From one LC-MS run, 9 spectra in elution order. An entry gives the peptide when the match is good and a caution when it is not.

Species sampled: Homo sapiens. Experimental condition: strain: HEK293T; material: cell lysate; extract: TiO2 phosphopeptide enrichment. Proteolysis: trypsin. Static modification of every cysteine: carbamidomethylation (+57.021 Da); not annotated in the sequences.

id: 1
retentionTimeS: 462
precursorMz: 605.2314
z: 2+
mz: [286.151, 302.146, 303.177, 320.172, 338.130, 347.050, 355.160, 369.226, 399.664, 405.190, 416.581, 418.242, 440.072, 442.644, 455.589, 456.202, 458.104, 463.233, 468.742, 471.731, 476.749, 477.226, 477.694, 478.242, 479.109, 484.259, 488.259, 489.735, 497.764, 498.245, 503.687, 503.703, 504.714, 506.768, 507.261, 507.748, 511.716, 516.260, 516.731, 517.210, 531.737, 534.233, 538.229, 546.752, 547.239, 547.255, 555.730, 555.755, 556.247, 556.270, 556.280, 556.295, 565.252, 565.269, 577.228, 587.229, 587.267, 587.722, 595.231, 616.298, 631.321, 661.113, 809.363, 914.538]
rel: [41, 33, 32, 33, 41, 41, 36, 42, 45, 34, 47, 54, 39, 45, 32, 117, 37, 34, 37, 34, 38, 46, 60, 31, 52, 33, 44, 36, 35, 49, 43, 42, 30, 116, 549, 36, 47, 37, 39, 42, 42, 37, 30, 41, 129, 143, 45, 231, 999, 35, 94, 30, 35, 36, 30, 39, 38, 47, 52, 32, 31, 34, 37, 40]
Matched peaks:
y4	418.242
y3-NH3	302.146
y6-H3PO4	616.298
y8-H3PO4^2+	456.202
precursor-H3PO4^2+	556.247
Proposed peptide: AES[Phospho]KES[Phospho]VGSR
Confidence: probable, 90%
Theoretical neutral mass: 1208.4476 Da; Precursor mass error: +0.6 ppm; Intensity explained: 27%; Species: Homo sapiens; Observed mass: 1208.448 Da

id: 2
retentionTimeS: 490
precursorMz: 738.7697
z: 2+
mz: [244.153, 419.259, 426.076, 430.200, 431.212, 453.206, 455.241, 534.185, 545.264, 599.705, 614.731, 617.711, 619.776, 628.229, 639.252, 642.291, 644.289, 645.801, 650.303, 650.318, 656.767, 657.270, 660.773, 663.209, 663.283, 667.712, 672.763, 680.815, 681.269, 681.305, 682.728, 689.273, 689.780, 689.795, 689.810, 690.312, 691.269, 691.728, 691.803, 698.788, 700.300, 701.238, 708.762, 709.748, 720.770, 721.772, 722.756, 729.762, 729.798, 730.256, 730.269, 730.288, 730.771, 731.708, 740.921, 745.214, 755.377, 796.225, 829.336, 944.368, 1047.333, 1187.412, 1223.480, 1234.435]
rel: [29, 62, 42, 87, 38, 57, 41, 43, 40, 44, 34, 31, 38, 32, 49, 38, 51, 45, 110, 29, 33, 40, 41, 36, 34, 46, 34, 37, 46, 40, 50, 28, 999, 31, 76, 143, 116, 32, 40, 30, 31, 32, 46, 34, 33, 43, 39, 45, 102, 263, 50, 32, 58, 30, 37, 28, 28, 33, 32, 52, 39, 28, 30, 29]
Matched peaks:
y6	1047.333
b4	430.200
b6	829.336
b7	944.368
b8	1187.412
precursor-H3PO4^2+	689.780
precursor-H2O^2+	729.762
precursor-NH3^2+	730.256
precursor-H2O^2+ isotope	730.269
precursor-H2O^2+ 2nd isotope	730.771
Proposed peptide: SRGEY[Phospho]RDY[Phospho]DR
Confidence: probable, 90%
Theoretical neutral mass: 1475.5232 Da; Precursor mass error: +1.1 ppm; Intensity explained: 41%; Species: Homo sapiens; Observed mass: 1475.525 Da

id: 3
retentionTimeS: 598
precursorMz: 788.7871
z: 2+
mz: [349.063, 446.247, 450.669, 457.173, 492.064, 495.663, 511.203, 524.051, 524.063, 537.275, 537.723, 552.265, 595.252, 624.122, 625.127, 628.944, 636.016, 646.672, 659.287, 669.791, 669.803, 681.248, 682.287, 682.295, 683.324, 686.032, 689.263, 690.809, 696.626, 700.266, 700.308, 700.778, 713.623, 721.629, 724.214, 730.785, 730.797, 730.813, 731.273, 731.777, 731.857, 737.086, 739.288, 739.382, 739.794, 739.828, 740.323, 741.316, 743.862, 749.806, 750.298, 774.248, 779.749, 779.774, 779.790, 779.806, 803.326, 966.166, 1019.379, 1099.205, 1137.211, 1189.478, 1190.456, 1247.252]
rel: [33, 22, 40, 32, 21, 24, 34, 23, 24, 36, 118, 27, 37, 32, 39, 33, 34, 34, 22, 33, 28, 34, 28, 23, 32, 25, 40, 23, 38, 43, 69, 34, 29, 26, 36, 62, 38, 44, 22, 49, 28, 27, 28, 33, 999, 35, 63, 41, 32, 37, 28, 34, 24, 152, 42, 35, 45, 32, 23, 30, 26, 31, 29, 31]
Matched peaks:
y3	446.247
y6	803.326
y8^2+	537.723
y9	1189.478
y9^2+	595.252
b6	774.248
y7-H2O^2+	450.669
precursor-H3PO4^2+	739.794
precursor-H2O^2+	779.774
Proposed peptide: GY[Phospho]SDRDGY[Phospho]GRDR
Confidence: uncertain, 60%
Also possible: GYS[Phospho]DRDGY[Phospho]GRDR (outside chance, 30%)
The fragments leave the site open.
Species: Homo sapiens; Observed mass: 1575.560 Da

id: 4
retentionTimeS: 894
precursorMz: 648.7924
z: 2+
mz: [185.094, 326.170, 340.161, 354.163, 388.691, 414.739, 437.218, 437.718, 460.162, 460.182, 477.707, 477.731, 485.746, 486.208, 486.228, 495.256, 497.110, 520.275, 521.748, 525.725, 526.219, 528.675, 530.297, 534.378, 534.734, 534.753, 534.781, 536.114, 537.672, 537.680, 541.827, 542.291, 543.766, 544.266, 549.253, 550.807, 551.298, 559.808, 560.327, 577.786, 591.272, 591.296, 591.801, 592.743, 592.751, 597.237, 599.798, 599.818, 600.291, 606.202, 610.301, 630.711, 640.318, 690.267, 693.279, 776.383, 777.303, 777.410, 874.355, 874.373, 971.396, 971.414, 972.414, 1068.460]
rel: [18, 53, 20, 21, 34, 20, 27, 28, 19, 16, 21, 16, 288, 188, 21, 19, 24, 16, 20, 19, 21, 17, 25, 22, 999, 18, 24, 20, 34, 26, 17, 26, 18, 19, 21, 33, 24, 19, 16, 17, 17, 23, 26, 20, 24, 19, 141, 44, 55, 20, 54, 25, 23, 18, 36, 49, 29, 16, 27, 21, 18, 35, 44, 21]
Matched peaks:
y5	610.301
y6	777.303
y7	874.355
y8	971.414
y8^2+	486.208
y9	1068.460
y9^2+	534.734
b3	326.170
b5	520.275
y7-H3PO4	776.383
y7-H3PO4^2+	388.691
y8-H3PO4^2+	437.218
y9-H3PO4^2+	485.746
y9-H2O^2+	525.725
y9-NH3^2+	526.219
precursor-H3PO4^2+	599.798
int PPPS[Phospho]PH	693.279
y8-H3PO4^2+ isotope	437.718
Proposed peptide: LDPPPS[Phospho]PHSNR
Confidence: probable, 90%
Also possible: LDPPPSPHS[Phospho]NR (outside chance, 5%)
The fragments leave the site open.
Theoretical neutral mass: 1295.5660 Da; Precursor mass error: +3.3 ppm; Intensity explained: 66%; Species: Homo sapiens; Observed mass: 1295.570 Da

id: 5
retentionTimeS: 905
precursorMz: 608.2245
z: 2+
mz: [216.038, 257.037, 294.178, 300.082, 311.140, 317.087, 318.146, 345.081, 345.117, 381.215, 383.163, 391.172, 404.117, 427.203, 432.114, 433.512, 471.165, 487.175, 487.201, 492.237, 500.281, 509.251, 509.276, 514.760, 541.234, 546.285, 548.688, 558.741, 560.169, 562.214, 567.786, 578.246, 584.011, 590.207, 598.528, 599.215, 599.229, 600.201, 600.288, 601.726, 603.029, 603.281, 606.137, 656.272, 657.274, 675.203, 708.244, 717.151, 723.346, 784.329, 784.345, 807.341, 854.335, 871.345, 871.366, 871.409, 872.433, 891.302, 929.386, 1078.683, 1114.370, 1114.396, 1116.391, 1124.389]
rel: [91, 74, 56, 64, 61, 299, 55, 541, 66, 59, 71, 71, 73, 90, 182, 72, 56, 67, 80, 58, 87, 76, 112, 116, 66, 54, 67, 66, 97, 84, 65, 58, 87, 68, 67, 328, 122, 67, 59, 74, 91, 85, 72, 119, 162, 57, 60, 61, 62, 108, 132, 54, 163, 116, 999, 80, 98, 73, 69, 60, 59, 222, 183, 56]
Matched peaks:
y2	294.178
y3	381.215
y4	541.234
y5	656.272
y6	784.329
y7	871.366
y8	1114.396
b2	345.081
b3	432.114
b4	560.169
b5	675.203
y7-NH3	854.335
y8-H2O^2+	548.688
a2	317.087
a3	404.117
precursor-H2O^2+	599.215
Proposed peptide: TY[Phospho]SQDCSFK
Confidence: secure, 99%
Theoretical neutral mass: 1214.4315 Da; Precursor mass error: +2.4 ppm; Intensity explained: 47%; Species: Homo sapiens; Observed mass: 1214.434 Da

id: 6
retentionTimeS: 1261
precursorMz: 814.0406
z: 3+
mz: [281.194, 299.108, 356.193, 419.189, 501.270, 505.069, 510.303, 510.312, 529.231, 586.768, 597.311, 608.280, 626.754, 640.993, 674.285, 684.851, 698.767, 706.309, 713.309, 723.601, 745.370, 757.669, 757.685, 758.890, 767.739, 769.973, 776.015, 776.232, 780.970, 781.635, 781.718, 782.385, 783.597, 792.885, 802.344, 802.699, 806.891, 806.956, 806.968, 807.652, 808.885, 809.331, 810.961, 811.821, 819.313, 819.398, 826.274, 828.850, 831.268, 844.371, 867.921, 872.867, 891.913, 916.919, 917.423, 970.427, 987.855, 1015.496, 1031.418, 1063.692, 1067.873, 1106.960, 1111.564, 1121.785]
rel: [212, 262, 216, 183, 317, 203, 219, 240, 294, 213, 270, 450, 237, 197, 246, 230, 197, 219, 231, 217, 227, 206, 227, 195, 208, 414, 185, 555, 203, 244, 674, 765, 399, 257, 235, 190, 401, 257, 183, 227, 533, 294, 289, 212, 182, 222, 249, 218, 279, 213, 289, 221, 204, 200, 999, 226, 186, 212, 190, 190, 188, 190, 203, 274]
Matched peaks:
y4	501.270
y17^2+	916.919
y20^2+	1106.960
b5	608.280
b18^2+	970.427
y16-H3PO4^2+	819.398
y17-H3PO4^2+	867.921
b3-H2O	281.194
b5-H3PO4	510.303
b16-H3PO4^2+	792.885
Proposed peptide: VKAQT[Phospho]PPGPSLSGSKS[Phospho]PCPQEK
Confidence: uncertain, 40%
Also possible: VKAQT[Phospho]PPGPSLSGS[Phospho]KSPCPQEK (outside chance, 10%); VKAQT[Phospho]PPGPSLS[Phospho]GSKSPCPQEK (outside chance, 5%)
The fragments leave the site open.
Observed mass: 2439.100 Da

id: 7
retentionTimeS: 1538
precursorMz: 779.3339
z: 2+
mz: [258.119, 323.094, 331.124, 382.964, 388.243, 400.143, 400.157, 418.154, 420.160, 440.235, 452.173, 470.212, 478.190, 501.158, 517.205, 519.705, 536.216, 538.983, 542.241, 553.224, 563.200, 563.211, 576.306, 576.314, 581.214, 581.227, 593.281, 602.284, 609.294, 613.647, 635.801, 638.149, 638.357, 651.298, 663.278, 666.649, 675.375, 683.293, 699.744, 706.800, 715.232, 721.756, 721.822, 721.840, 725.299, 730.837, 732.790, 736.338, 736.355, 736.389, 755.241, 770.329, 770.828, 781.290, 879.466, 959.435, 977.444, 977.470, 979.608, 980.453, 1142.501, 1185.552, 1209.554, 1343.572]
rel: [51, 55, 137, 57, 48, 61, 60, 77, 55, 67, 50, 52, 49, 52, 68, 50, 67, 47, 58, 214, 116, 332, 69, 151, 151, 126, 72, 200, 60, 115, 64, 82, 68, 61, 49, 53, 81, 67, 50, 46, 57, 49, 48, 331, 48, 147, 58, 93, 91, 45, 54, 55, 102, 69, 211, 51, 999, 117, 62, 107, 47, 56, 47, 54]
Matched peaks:
y6	736.338
y9	977.444
b3	331.124
b4	418.154
b5	581.214
y6-H3PO4	638.357
y9-H3PO4	879.466
y9-H2O	959.435
y9-H3PO4^2+	440.235
y12-NH3^2+	663.278
b4-H2O	400.143
b5-H2O	563.211
a5	553.224
precursor-H2O^2+	770.329
Proposed peptide: SQDSYPGSPSLS[Phospho]PR
Confidence: favoured, 70%
Also possible: SQDSYPGSPS[Phospho]LSPR (outside chance, 15%)
The fragments leave the site open.
Species: Homo sapiens; Observed mass: 1556.653 Da

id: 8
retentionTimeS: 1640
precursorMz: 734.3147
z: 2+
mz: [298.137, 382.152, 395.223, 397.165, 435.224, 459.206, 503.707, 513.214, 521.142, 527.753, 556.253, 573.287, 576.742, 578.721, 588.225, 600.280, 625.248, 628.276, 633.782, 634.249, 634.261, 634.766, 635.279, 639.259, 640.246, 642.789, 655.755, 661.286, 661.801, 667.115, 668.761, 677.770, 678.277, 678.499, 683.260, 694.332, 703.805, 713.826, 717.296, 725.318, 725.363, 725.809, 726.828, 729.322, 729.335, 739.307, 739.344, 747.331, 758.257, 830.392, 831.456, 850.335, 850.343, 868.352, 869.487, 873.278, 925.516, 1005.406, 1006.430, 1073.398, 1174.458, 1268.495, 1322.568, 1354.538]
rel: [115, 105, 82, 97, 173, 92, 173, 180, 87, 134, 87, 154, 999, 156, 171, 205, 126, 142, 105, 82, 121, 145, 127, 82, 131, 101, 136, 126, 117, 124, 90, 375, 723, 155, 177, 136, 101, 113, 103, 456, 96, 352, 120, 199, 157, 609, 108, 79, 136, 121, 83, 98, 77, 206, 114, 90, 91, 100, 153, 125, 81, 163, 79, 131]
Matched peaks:
y3	395.223
y5	739.307
y6	868.352
y7	1005.406
y8^2+	576.742
y9^2+	634.261
y10	1354.538
y10^2+	677.770
b5	600.280
b6	729.322
b8	1073.398
b9	1174.458
y6-H2O	850.335
y9-H2O^2+	625.248
y10-H2O^2+	668.761
b3-H2O	298.137
b9-H2O^2+	578.721
precursor-H2O^2+	725.318
precursor-NH3^2+	725.809
y9^2+ isotope	634.766
Proposed peptide: ISDFHETY[Phospho]TFK
Confidence: secure, 99%
Theoretical neutral mass: 1466.6119 Da; Precursor mass error: +2.0 ppm; Intensity explained: 45%; Species: Homo sapiens; Observed mass: 1466.615 Da

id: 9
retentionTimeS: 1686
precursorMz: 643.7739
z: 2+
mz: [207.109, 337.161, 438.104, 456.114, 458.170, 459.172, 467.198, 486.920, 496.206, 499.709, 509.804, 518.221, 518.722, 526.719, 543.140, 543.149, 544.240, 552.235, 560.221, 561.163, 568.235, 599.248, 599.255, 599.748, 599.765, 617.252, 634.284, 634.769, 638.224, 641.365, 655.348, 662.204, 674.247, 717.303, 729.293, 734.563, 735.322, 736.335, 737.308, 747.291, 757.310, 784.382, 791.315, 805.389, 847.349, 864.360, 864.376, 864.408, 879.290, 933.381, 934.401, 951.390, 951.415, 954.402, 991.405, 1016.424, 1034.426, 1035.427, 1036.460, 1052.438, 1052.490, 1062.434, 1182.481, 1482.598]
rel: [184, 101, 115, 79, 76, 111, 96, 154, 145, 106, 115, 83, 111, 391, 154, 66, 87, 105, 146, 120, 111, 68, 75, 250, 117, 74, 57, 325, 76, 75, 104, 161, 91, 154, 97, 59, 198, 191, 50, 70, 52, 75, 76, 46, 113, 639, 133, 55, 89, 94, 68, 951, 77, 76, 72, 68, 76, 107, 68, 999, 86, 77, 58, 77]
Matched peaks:
y5	735.322
y6	864.360
y7	951.390
y8	1052.438
y8^2+	526.719
b5	552.235
y4-NH3	617.252
y5-H2O	717.303
y7-H2O	933.381
y7-H2O^2+	467.198
y8-H2O	1034.426
y8-NH3	1035.427
y9-H2O^2+	599.248
y9-NH3^2+	599.748
a2	207.109
precursor-H2O^2+	634.769
int TY[Phospho]L	458.170
int SETY[Phospho]	561.163
Proposed peptide: AYTSETY[Phospho]LMK
Confidence: probable, 90%
Theoretical neutral mass: 1285.5302 Da; Precursor mass error: +2.4 ppm; Intensity explained: 53%; Observed mass: 1285.533 Da